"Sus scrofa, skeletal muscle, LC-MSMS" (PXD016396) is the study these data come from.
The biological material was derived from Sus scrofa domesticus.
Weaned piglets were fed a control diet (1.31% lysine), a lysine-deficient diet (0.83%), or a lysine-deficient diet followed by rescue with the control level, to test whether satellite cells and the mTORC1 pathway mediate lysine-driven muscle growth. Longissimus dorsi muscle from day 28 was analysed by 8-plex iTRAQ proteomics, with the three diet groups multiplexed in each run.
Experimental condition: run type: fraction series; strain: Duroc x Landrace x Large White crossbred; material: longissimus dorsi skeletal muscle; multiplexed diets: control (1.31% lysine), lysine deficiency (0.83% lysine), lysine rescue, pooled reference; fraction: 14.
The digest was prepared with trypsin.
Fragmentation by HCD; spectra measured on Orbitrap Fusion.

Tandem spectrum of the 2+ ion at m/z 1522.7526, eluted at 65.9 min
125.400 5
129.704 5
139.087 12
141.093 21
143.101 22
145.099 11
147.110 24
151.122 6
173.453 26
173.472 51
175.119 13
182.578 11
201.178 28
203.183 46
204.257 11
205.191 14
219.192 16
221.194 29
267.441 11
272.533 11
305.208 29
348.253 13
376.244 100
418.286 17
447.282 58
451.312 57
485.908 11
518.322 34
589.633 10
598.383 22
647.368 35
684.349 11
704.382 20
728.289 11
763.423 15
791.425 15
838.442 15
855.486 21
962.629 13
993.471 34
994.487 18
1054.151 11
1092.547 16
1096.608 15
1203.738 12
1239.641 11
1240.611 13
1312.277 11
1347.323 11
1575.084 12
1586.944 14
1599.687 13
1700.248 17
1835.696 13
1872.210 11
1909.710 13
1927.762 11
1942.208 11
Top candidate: (itraq8)-AAAEGSSN(deam)VFSMFDQTQIQEFK(itraq8)
Confidence: very likely, 90%
Close rivals: none
Modified residues: an iTRAQ 8-plex tag on the N-terminus, deamidation on N8 and an iTRAQ 8-plex tag on K22
Monoisotopic mass: 3043.5058 Da
Error: -5.0 ppm
Intensity explained: 41%
Neutral mass: 3043.491 Da
Peaks accounted for:
125.400 5 unassigned
129.704 5 unassigned
139.087 12 unassigned
141.093 21 unassigned
143.101 22 unassigned
145.099 11 unassigned
147.110 24 unassigned
151.122 6 unassigned
173.453 26 unassigned
173.472 51 unassigned
175.119 13 unassigned
182.578 11 unassigned
201.178 28 unassigned
203.183 46 unassigned
204.257 11 unassigned
205.191 14 unassigned
219.192 16 unassigned
221.194 29 unassigned
267.441 11 unassigned
272.533 11 unassigned
305.208 29 unassigned
348.253 13 a1
376.244 100 b1
418.286 17 unassigned
447.282 58 b2
451.312 57 y1
485.908 11 unassigned
518.322 34 b3
589.633 10 unassigned
598.383 22 y2
647.368 35 b4
684.349 11 unassigned
704.382 20 b5
728.289 11 unassigned
763.423 15 a6
791.425 15 b6
838.442 15 y4-NH3
855.486 21 y4
962.629 13 unassigned
993.471 34 b8
994.487 18 unassigned
1054.151 11 unassigned
1092.547 16 b9
1096.608 15 y6
1203.738 12 unassigned
1239.641 11 unassigned
1240.611 13 unassigned
1312.277 11 unassigned
1347.323 11 unassigned
1575.084 12 unassigned
1586.944 14 unassigned
1599.687 13 unassigned
1700.248 17 unassigned
1835.696 13 unassigned
1872.210 11 unassigned
1909.710 13 unassigned
1927.762 11 unassigned
1942.208 11 unassigned